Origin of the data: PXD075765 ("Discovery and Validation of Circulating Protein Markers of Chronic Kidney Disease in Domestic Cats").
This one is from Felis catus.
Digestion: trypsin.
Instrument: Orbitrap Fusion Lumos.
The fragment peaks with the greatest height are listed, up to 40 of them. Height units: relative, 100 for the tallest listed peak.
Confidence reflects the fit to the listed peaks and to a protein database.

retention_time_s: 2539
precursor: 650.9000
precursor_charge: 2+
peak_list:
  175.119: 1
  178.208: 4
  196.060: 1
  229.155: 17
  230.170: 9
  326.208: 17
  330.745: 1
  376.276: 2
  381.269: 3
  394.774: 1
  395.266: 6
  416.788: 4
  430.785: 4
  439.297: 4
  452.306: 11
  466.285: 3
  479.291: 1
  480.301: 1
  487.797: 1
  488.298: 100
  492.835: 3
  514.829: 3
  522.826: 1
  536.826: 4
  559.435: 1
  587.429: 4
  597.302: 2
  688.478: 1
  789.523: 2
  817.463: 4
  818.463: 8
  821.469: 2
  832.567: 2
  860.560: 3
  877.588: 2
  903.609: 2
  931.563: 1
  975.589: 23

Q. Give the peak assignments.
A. b5^2 (488.298), b5 (975.589), y2 (229.155), y3 (326.208), whole tag (230.170), b4^2 (430.785), b6^2 (536.826), b1 (587.429), b4 (860.560), a4 (832.567), b3 (789.523), b5-H2O^2 (479.291), a1 (559.435), b2 (688.478)

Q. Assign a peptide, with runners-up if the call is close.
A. {"[TMT6plex]-K[TMT6plex]TTADPPL": "98%"}

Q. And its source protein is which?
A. Sushi domain-containing protein (A0ABI7W889), residues 195 to 202.

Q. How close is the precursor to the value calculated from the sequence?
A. Using the theoretical m/z of 650.8975, one obtains an error of +3.9 ppm.

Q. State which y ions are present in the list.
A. y2 and y3.